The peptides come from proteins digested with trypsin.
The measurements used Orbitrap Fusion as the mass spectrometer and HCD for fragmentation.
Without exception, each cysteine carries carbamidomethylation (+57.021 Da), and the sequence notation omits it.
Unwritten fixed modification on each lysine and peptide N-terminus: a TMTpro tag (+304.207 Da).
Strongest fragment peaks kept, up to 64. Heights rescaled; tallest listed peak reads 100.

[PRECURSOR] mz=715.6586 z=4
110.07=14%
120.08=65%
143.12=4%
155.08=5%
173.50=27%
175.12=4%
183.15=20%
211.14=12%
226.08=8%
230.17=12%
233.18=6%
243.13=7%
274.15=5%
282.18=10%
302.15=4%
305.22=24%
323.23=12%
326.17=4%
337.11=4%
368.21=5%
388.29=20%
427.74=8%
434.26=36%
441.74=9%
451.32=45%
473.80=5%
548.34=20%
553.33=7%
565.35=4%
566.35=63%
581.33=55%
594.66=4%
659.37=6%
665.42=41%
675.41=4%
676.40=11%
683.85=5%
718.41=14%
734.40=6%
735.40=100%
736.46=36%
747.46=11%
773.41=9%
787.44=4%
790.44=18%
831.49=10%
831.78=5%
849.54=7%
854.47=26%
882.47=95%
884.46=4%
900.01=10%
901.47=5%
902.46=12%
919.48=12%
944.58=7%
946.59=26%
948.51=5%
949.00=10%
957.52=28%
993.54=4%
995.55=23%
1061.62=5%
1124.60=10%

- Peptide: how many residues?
  Its length is 17 residues.

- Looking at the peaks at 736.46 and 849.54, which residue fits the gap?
  A gap of 113.08 fits leucine or isoleucine (L/I), residue mass 113.08.

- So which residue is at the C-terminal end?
  Lysine, symbol K.

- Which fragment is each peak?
  immonium F 120.08 | internal PG 155.08 | internal PL-CO 183.15 | internal PL 211.14 | internal LE 243.13 | internal PLA 282.18 | internal FPG 302.15 | whole tag 305.22 | internal DPL 326.17 | b(1) 434.26 | y(1) 451.32 | y(6)^2+ 473.80 | y(2)-H2O 548.34 | a(2) 553.33 | y(2) 566.35 | b(2) 581.33 | y(3) 665.42 | internal NQK 675.41 | internal QKD 676.40 | b(4) 735.40 | y(4) 736.46 | y(8)^2+ 747.46 | internal NQKD 790.44 | y(5) 849.54 | a(5) 854.47 | b(5) 882.47 | b(10)^2+ 900.01 | y(6) 946.59 | b(11)-H2O^2+ 948.51 | b(11)-NH3^2+ 949.00 | b(11)^2+ 957.52 | b(6) 995.55 | y(7) 1061.62 | b(7) 1124.60

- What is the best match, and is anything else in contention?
  EFPGFLENQKDPLAVDK
Confidence in the match: 99%

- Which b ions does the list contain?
  b1, b2, b4, b5, b6, b7, b10 and b11.